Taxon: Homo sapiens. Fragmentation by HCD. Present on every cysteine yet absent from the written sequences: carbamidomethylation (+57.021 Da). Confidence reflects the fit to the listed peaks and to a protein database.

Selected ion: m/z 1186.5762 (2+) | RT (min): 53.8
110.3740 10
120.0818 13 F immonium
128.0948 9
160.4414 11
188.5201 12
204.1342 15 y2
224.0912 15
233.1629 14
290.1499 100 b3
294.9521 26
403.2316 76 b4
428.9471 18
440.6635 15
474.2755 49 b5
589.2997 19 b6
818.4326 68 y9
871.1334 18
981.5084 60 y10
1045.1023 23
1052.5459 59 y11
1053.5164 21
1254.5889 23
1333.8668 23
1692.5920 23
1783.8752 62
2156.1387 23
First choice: AAFLADPVSNMAMAYGSSLAAQGK picked at isotope +1 [good]
Formula: C103H163N27O33S2 | Calculated monoisotopic mass: 2370.1348 Da | Protein: Protein YIF1B (YIF1B, Q5BJH7)